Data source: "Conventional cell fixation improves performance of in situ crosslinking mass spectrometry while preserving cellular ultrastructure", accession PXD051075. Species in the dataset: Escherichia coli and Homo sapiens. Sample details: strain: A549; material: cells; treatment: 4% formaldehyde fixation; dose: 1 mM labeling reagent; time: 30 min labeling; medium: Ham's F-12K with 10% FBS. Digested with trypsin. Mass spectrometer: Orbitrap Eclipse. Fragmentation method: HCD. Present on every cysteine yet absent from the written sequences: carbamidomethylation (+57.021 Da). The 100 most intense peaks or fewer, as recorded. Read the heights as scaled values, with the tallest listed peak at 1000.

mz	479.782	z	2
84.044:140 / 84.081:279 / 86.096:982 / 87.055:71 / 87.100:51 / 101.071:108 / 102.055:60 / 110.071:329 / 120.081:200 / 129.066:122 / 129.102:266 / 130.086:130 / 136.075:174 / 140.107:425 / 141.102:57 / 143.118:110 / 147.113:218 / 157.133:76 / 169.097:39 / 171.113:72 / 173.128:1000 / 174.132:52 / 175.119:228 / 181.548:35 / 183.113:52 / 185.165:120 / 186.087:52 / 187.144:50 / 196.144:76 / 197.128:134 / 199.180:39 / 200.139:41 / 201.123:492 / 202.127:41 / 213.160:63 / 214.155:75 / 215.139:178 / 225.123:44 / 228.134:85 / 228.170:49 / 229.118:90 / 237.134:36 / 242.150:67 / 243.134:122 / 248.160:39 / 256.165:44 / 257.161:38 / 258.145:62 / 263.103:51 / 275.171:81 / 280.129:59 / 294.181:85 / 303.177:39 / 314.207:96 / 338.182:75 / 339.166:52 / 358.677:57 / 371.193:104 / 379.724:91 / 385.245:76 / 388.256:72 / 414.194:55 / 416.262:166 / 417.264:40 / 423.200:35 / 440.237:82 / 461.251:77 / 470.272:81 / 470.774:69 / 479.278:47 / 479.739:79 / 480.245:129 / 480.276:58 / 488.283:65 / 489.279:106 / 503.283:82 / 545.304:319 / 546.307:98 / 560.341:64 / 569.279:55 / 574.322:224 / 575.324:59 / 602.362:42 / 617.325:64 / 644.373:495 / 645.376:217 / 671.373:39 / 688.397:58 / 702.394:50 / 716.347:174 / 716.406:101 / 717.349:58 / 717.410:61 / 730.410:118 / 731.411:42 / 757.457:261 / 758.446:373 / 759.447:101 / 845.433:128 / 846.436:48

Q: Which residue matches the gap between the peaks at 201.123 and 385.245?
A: The observed gap, 184.122, agrees with the residue mass of lysine (K) with propionylation, 184.121.

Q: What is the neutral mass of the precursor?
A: Neutral mass = 2 × (m/z − 1.00728) = 957.549 Da.

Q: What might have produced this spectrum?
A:
1) SLK[+56.0262]ADLQK | strong

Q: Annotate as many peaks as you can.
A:
84.04 → imm(Q-NH3)
84.08 → imm(K-NH3)
86.10 → imm(L/I)
87.10 → imm(L/I) 13C
101.07 → imm(Q)
129.10 → y1-H2O
130.09 → y1-NH3
147.11 → y1
173.13 → a2
174.13 → a2 13C
183.11 → b2-H2O
201.12 → b2
202.13 → b2 13C
257.16 → y2-H2O
258.15 → y2-NH3
275.17 → y2
371.19 → internal K[+56.0262]AD
379.72 → y6^2
385.25 → b3
388.26 → y3
503.28 → y4
574.32 → y5
575.32 → y5 13C
758.45 → y6
759.45 → y6 13C

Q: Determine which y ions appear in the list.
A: y1, y2, y3, y4, y5 and y6.

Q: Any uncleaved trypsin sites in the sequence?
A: Zero missed sites.